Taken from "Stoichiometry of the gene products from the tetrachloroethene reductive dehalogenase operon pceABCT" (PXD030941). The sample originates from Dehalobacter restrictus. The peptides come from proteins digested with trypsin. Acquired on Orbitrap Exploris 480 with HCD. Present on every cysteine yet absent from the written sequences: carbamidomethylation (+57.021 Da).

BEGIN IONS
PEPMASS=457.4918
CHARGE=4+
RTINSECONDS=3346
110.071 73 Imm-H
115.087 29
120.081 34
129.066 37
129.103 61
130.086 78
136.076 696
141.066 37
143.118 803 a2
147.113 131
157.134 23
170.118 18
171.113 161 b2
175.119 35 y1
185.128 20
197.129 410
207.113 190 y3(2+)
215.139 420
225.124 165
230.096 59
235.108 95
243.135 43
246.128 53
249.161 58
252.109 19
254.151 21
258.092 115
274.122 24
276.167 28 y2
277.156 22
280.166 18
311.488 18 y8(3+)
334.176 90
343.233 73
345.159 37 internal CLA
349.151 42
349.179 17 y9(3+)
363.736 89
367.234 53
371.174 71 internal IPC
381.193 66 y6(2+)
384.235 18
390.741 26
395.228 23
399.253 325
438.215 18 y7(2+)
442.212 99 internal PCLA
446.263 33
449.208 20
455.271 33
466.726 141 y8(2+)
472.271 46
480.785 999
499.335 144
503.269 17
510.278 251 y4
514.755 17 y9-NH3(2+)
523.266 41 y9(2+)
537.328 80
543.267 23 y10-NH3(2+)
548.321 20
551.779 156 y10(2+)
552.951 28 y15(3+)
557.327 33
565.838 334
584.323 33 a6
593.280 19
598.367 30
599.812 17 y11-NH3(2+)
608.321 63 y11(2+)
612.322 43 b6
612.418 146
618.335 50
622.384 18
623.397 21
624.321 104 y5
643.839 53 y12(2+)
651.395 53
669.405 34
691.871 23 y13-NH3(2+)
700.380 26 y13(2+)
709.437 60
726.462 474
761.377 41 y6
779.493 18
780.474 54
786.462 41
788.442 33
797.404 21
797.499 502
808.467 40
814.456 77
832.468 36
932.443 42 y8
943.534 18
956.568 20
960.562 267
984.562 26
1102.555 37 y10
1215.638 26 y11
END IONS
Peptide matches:
1. GIPCLALGLGNHNPHTR, 0.99
Modified residues: only the fixed ones | Molecular formula: C78H127N27O22S | Calculated mass: 1825.9370 Da | Precursor error: +0.6 ppm | Explained intensity: 28% | From protein: M20/M25/M40 family metallo-hydrolase (GQ588_01350, A0A857DDU2) | Position in protein: 329-345 | Protein's organism: Dehalobacter restrictus | Measured neutral mass: 1825.938 Da | Stretches of unproven order: G1-I2, P3-C4
Looks chimeric with: ELGLYANIRPVK (3+), giving y1 147.113, b2 243.135, y3 343.233, y4 499.335, y5 612.418, y6 726.462, y7 797.499, y8 960.562